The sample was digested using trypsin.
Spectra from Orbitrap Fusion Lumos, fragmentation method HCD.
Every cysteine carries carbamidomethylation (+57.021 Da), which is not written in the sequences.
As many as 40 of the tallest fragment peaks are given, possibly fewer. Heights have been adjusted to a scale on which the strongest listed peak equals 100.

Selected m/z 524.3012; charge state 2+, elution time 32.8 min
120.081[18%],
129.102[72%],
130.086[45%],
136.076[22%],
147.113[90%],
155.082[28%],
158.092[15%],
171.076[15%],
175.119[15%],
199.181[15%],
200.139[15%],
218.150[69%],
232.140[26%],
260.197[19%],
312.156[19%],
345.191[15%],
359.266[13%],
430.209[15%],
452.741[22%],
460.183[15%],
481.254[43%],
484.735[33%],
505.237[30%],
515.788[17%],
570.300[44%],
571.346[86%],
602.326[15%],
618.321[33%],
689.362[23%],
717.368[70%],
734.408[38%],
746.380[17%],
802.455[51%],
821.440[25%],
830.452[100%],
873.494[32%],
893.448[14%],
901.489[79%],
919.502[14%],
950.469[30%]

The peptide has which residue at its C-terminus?
Lysine (K).

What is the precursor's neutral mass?
1046.588 Da, obtained as 2 × (m/z − 1.00728).

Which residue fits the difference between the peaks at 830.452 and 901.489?
The distance between the peaks is 71.037, which fits the residue mass of alanine (A), 71.037.

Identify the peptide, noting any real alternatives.
* NAIRDFIAK	confident, 99%

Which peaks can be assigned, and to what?
120.081 -> Imm-F, 129.102 -> y1-H2O, 130.086 -> y1-NH3, 147.113 -> y1, 158.092 -> a2, 200.139 -> y2-H2O, 218.150 -> y2, 515.788 -> precursor-NH3++, 570.300 -> b5, 717.368 -> b6, 802.455 -> a7, 830.452 -> b7, 873.494 -> a8, 901.489 -> b8

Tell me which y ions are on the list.
y1 and y2.

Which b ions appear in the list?
b5, b6, b7 and b8.